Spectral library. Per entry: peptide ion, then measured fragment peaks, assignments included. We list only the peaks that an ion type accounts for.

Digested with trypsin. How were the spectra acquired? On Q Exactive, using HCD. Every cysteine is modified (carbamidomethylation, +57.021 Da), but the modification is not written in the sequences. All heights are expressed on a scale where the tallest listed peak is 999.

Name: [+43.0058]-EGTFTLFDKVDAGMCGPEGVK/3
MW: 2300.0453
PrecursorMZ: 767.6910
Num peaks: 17
173.056 999 b1
230.077 202 b2
246.182 74 y2
284.124 126 internal GPE
303.203 173 y3
313.115 315 b3-H2O
331.125 170 b3
343.198 58 internal DKV
383.193 31 internal PEGV
460.183 31 b4-H2O
529.299 96 y5
561.230 82 b5-H2O
586.320 194 y6
746.350 135 y7
934.414 89 y9
1005.451 100 y10
1120.475 86 y11
Conf.: 90%

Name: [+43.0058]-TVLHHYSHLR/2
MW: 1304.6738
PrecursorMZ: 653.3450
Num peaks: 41
110.072 999 imm. H
112.087 16 imm. R-NH3
145.061 79 b1
158.092 26 y1-NH3
175.119 252 y1
223.155 87 internal LH-CO
225.098 26 internal SH
226.119 574 b2-H2O
244.129 170 b2
247.130 45 internal HH-CO
251.150 135 internal LH
271.176 21 y2-NH3
273.135 22 internal HY-CO
275.125 100 internal HH
288.203 56 y2
301.130 31 internal HY
338.182 17 y5++
350.219 20 internal VLH
357.213 61 b3
388.162 27 internal HYS
388.209 20 internal LHH
406.712 210 y6++
408.235 19 y3-NH3
425.262 43 y3
466.236 23 y7-H2O++
466.278 32 a4
466.732 19 y7-NH3++
475.241 311 y7++
494.273 87 b4
512.294 140 y4
531.784 106 y8++
581.318 37 y9++
631.332 25 b5
644.832 74 parent-NH3++
658.330 23 y5-NH3
675.357 304 y5
795.390 39 y6-NH3
812.416 454 y6
932.456 17 y7-NH3
949.475 197 y7
1062.559 39 y8
Conf.: 90%